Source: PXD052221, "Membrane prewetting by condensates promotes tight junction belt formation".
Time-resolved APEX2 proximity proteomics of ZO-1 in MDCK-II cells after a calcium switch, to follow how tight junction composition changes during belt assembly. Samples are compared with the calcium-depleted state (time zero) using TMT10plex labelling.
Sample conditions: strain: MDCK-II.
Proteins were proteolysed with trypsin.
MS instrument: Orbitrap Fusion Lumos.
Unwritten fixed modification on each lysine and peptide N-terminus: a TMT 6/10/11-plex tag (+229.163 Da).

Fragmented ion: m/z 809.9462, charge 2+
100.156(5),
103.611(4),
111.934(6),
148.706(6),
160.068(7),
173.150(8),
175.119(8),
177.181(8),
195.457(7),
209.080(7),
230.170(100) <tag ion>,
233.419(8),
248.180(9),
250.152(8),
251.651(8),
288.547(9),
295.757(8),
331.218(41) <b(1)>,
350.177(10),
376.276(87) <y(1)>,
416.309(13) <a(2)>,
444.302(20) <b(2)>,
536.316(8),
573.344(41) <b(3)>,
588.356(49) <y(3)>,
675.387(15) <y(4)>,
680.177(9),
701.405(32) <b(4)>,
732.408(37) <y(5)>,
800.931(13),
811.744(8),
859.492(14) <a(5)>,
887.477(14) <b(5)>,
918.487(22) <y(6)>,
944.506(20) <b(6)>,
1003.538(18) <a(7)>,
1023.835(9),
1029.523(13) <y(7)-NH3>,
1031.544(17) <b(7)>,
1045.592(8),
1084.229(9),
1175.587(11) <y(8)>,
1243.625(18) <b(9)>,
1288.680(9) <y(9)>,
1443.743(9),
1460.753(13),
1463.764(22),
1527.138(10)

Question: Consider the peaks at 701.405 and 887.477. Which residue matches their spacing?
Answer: Peak-to-peak difference 186.072; matches tryptophan (W), residue mass 186.079.

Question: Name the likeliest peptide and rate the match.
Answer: TIEQWGSPDK
Assignment confidence: 99%

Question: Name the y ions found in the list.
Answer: y1, y3, y4, y5, y6, y8 and y9.

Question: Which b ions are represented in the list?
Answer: b1, b2, b3, b4, b5, b6, b7 and b9.

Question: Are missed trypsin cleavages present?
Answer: The peptide contains none.

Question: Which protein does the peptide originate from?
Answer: E3 ubiquitin-protein ligase NEDD4-like (NEDD4L, A0A8C0Q9S2), residues 1237 to 1246 (other genes whose proteins hold it: 9).